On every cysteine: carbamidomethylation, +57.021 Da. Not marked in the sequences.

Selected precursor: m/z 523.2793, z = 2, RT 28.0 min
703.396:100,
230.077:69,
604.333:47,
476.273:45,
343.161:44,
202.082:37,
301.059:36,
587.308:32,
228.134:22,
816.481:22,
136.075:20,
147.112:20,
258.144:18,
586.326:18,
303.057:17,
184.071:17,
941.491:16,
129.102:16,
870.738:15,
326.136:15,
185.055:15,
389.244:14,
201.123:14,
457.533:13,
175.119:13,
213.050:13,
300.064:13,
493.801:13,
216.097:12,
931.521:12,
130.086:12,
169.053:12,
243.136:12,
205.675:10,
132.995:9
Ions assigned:
147.112 → y(1) +K
389.244 → y(3) +LE
476.273 → y(4) +S
604.333 → y(5) +Q
703.396 → y(6) +V
816.481 → y(7) +I
931.521 → y(8) +D
230.077 → b(2) +ND
343.161 → b(3) +I
129.102 → y(1)-H2O
130.086 → y(1)-NH3
258.144 → y(2)-H2O
586.326 → y(5)-H2O
587.308 → y(5)-NH3
213.050 → b(2)-NH3
326.136 → b(3)-NH3
202.082 → a(2)
201.123 → int(SL)
216.097 → int(QS)
228.134 → int(VQ)
243.136 → int(LE)
Likeliest peptide: NDIVQSLEK, very high
Molecular formula: C44H76N12O17
Error: -1.0 ppm
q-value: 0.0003
Observed mass: 1044.544 Da

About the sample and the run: Proteins were subjected to digestion with trypsin. The instrument was Q Exactive HF, and the fragmentation method was HCD.